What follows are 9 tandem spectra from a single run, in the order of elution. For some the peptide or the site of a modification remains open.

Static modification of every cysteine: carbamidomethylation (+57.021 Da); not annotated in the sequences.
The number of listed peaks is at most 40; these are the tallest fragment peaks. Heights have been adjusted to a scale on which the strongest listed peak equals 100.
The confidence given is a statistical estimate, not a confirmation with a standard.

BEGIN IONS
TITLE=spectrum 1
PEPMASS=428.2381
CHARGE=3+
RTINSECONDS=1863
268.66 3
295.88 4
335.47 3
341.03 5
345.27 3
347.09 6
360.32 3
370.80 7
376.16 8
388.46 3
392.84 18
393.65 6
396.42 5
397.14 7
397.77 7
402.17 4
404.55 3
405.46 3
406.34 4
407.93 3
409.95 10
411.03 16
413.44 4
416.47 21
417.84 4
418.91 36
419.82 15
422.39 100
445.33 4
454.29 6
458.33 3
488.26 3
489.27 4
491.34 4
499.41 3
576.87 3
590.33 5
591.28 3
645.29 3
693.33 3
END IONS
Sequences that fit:
- LHEALETITQK: 95%
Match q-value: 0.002
Assignments: 376.16 is y3, 489.27 is y4, 590.33 is y5, 416.47 is y7(2+), 693.33 is b6, 422.39 is parent-18(3+), 591.28 is y5 iso1

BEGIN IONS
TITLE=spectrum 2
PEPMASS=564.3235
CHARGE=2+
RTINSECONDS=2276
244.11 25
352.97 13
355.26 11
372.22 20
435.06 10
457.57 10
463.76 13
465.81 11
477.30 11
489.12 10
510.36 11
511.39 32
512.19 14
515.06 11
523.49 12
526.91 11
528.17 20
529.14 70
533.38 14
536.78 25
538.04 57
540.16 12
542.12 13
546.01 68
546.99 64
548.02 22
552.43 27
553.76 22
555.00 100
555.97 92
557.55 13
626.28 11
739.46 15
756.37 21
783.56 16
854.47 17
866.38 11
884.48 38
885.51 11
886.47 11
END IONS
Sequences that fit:
- SSVANLALQPK: 99%
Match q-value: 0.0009
Assignments: 244.11 is y2, 372.22 is y3, 783.56 is y7, 854.47 is y8, 477.30 is y9(2+), 756.37 is b8, 884.48 is b9, 626.28 is b7-17, 739.46 is b8-17, 866.38 is b9-18, 555.00 is parent-18(2+), 885.51 is b9 iso1

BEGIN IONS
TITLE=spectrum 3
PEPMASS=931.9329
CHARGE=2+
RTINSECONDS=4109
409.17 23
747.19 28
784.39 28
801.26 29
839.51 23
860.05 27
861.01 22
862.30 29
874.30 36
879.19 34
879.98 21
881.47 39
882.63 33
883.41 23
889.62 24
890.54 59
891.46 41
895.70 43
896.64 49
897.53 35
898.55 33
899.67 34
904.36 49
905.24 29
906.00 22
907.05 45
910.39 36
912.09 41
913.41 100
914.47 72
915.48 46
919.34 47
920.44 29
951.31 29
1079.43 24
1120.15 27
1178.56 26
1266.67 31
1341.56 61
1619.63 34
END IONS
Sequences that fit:
- NFFIYVQNYDEADPK: 99%
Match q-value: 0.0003
Assignments: 951.31 is y8, 1079.43 is y9, 1178.56 is y10, 1341.56 is y11, 801.26 is y13(2+), 409.17 is b3, 784.39 is b6, 1619.63 is b13

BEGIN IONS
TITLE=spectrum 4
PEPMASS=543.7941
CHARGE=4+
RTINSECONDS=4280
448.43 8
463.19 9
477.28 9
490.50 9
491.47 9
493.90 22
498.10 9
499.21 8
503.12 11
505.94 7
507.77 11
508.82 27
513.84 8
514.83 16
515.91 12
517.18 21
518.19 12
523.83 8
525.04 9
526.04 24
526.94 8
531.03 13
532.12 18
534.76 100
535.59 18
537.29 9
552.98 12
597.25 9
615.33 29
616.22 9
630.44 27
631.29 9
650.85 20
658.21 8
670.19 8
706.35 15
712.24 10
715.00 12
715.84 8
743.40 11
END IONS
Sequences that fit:
- EAPAFVEQATEQQILVTGIK: 90%
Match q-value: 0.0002
Assignments: 517.18 is y5, 630.44 is y6, 743.40 is y7, 650.85 is y12(2+), 615.33 is b6 or y11(2+), 631.29 is y6 iso1

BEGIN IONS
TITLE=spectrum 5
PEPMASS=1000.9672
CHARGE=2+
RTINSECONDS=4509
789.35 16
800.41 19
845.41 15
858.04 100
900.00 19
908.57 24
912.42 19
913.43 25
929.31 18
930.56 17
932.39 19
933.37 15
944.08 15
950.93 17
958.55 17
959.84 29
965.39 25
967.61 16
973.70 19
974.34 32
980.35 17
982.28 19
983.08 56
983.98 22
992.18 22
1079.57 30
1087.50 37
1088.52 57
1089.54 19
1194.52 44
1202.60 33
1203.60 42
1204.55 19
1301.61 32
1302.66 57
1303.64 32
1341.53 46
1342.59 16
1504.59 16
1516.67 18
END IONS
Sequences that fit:
- ANTPLYFDFSDLQQDAR: 99%
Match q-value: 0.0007
Assignments: 845.41 is y7, 932.39 is y8, 1079.57 is y9, 1194.52 is y10, 1341.53 is y11, 1504.59 is y12, 858.04 is y14(2+), 908.57 is y15(2+), 965.39 is y16(2+), 789.35 is b7-18, 992.18 is parent-18(2+), 1342.59 is y11 iso1

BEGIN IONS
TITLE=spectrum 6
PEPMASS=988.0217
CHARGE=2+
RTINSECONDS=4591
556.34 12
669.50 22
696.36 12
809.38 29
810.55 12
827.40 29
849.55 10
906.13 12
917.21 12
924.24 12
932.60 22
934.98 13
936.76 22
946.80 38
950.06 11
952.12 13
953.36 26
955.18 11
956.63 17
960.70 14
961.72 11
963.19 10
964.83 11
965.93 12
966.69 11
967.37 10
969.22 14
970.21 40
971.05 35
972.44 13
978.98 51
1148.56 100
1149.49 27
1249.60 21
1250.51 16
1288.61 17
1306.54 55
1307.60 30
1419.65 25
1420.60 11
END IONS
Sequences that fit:
- LITEVIGTPTDDDLGFIR: 90%
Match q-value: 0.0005
Assignments: 1148.56 is y10, 1249.60 is y11, 1306.54 is y12, 1419.65 is y13, 556.34 is b5, 669.50 is b6, 827.40 is b8, 1288.61 is y12-18, 809.38 is b8-18, 978.98 is parent-18(2+), 810.55 is b8-18 iso1, 1149.49 is y10 iso1, 1250.51 is y11 iso1, 1307.60 is y12 iso1, 1420.60 is y13 iso1

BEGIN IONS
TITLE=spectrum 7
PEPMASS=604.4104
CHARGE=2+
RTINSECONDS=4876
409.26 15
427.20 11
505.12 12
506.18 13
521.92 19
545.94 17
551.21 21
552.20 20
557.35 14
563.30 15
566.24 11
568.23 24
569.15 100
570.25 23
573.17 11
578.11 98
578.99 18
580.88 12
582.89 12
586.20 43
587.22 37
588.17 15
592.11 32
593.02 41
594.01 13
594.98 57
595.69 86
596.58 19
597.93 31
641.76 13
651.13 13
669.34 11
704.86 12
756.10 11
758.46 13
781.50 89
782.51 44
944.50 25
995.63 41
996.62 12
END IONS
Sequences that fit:
- LVTLPVLLALR: 60%
Assignments: 781.50 is y7, 995.63 is y9, 427.20 is b4, 409.26 is b4-18, 595.69 is parent-18(2+), 782.51 is y7 iso1, 996.62 is y9 iso1

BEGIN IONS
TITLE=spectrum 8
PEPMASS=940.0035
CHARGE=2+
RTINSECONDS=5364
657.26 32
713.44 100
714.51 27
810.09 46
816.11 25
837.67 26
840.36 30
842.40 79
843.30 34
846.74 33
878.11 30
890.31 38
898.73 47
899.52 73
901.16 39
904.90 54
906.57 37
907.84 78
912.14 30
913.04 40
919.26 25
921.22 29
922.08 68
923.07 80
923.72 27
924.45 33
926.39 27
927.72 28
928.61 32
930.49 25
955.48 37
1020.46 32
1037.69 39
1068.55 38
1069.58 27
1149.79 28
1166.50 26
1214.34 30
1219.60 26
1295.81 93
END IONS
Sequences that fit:
- FLWNSYLLEPLIENK: 90%
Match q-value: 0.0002
Assignments: 713.44 is y6, 842.40 is y7, 955.48 is y8, 1068.55 is y9, 810.09 is y13(2+), 924.45 is b7, 1166.50 is b9, 714.51 is y6 iso1, 843.30 is y7 iso1, 1069.58 is y9 iso1

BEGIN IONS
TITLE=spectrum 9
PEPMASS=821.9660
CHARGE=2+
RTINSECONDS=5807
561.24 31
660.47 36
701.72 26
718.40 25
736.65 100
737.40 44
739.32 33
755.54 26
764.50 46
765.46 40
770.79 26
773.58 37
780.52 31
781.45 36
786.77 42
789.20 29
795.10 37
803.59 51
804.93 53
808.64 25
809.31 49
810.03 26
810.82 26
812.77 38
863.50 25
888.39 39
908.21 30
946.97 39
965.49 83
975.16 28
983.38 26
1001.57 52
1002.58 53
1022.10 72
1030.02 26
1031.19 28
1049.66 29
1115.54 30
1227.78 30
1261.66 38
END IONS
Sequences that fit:
- TEGQLLLDLVSVLDK: 90%
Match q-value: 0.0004
Assignments: 561.24 is y5, 660.47 is y6, 773.58 is y7, 888.39 is y8, 1001.57 is y9, 1227.78 is y11, 983.38 is b9, 755.54 is b7 or y7-18, 812.77 is parent-18(2+)

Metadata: Only two runs are present: one labelled as a control and one labelled 'PDSSalt', probably a salt treatment or a different sample type. For digestion, trypsin was used. Precursor fragmentation: CID. Fragment masses are of low resolution, good to about 0.5 m/z.